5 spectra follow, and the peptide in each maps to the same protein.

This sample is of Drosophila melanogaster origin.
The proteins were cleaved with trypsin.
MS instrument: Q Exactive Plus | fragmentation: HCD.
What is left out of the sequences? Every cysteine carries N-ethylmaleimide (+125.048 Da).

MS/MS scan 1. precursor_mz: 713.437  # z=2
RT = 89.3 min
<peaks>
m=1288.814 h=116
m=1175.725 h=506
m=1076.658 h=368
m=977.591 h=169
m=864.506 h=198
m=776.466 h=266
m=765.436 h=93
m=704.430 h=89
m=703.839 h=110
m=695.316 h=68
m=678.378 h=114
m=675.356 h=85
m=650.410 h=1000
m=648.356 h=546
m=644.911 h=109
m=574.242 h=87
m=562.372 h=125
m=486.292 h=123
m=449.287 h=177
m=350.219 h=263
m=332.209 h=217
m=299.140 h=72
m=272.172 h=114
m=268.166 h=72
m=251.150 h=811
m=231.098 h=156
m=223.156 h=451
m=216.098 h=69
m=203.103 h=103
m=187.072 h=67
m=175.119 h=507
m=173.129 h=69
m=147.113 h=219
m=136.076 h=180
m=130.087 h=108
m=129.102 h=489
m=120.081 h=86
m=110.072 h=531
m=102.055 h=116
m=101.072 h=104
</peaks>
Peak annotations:
175.12 y1 +R
650.41 y5
765.44 y6 +D
864.51 y7 +V
977.59 y8 +I
1076.66 y9 +V
1175.73 y10 +V
1288.81 y11 +L
644.91 y11 2+
251.15 b2 +HL
350.22 b3 +V
449.29 b4 +V
562.37 b5 +I
776.47 b7 +VD
332.21 b3-H2O
223.16 a2
704.43 parent-H2O 2+
110.07 immonium H
Candidates:
1) HLVVIVDPHIKR - 0.99

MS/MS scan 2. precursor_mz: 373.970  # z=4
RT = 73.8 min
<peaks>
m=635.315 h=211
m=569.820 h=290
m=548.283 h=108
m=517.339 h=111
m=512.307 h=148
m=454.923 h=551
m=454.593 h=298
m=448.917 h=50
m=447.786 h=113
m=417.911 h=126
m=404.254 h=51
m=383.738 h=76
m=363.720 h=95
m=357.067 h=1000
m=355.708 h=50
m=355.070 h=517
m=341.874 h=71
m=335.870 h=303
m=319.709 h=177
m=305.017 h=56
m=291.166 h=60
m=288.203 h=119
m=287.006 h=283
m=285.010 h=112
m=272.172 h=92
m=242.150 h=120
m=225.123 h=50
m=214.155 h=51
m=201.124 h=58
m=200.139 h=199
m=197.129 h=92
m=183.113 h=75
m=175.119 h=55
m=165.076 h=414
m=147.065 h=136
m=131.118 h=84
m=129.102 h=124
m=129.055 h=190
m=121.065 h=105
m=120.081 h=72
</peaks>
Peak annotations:
175.12 y1 +R
272.17 y2 +P
319.71 y5 2+ +PLR
383.74 y6 2+ +Q
447.79 y7 2+ +K
512.31 y8 2+ +E
341.87 y8 3+
569.82 y9 2+ +D
417.91 y10 3+ +I
242.15 b2 +LQ
225.12 b2-NH3
214.16 a2
Candidates:
1) LQIDEKQPLRPR - 0.99

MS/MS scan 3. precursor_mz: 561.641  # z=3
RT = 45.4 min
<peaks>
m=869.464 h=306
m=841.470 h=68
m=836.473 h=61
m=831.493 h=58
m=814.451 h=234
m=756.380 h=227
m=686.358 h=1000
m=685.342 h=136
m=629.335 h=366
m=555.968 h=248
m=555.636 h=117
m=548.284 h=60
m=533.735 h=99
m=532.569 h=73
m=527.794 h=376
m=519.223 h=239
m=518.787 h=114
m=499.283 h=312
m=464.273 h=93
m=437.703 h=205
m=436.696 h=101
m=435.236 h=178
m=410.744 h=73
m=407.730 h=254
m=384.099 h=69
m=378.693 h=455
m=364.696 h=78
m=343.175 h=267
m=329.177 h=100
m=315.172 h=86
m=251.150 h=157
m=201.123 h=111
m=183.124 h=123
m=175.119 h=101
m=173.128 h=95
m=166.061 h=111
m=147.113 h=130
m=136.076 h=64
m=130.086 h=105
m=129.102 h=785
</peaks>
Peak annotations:
175.12 y1 +R
629.34 y6
315.17 y6 2+
686.36 y7 +G
814.45 y8 +K
407.73 y8 2+
464.27 y9 2+ +L
548.28 b4
685.34 b5 +H
343.18 b5 2+
756.38 b6 +A
378.69 b6 2+
869.46 b7 +L
435.24 b7 2+
499.28 b8 2+ +K
527.79 b9 2+ +G
518.79 b9-H2O 2+
841.47 a7
555.64 parent-H2O 3+
555.97 parent-NH3 3+
136.08 immonium Y
Candidates:
1) YRVEHALKGPTQAGR - 0.99

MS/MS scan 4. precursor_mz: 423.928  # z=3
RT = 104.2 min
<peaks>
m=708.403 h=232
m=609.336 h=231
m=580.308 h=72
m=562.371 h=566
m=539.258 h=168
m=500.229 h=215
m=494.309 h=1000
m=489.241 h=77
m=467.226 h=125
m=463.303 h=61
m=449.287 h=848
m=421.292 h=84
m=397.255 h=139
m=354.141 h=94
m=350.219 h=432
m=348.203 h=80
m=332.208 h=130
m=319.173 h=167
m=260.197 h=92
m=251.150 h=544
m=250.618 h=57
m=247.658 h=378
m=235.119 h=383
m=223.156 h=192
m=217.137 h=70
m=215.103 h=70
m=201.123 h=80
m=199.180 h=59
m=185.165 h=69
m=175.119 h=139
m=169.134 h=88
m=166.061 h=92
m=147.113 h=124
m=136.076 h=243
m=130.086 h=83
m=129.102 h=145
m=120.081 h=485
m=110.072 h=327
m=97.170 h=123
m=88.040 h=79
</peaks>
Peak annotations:
147.11 y1 +K
260.20 y2 +I
397.26 y3 +H
494.31 y4 +P
247.66 y4 2+
609.34 y5 +D
708.40 y6 +V
251.15 b2 +HL
350.22 b3 +V
449.29 b4 +V
562.37 b5 +I
129.10 y1-H2O
130.09 y1-NH3
332.21 b3-H2O
223.16 a2
421.29 a4
215.10 int(VD)
235.12 int(PH)
348.20 int(PHI)
88.04 immonium D
110.07 immonium H
Candidates:
1) HLVVIVDPHIK - 0.99
Probably mixed in: SHEILFGYGSR [z=3] - y1 175.12, y3 319.17, b3 354.14, b4 467.23, y5 539.26, b5 580.31

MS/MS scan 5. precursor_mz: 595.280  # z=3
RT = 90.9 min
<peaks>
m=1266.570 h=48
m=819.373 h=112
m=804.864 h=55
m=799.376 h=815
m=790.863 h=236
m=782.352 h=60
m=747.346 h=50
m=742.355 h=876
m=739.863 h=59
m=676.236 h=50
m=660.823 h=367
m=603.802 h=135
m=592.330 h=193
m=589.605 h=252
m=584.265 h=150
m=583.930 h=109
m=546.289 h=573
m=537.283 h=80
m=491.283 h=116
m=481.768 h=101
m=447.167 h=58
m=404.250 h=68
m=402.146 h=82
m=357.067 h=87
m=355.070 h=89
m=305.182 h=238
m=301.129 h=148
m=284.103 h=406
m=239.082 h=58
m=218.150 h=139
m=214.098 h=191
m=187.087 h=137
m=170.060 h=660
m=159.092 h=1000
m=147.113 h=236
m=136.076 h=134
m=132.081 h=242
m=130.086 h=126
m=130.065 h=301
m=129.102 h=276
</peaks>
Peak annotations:
147.11 y1 +K
218.15 y2 +A
305.18 y3 +S
404.25 y4 +V
491.28 y5 +S
592.33 y6 +T
481.77 y9 2+ +RDV
546.29 y10 2+ +E
603.80 y11 2+ +D
660.82 y12 2+ +N
742.36 y13 2+ +Y
799.38 y14 2+ +N
301.13 b2 +WN
129.10 y1-H2O
130.09 y1-NH3
537.28 y10-H2O 2+
790.86 y14-NH3 2+
284.10 b2-NH3
447.17 b3-NH3
676.24 b5-NH3
589.61 parent-NH3 3+
136.08 immonium Y
159.09 immonium W
Candidates:
1) WNYNDERDVTSVSAK - 0.99

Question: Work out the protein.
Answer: Glucosidase II subunit alpha (GCS2alpha, Q7KMM4).

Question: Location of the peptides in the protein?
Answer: LQIDEKQPLRPR (89-100), YRVEHALKGPTQAGR (101-115), WNYNDERDVTSVSAK (379-393), HLVVIVDPHIK (440-450), HLVVIVDPHIKR (440-451).

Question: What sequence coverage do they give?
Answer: 54 of 924 residues covered (6%).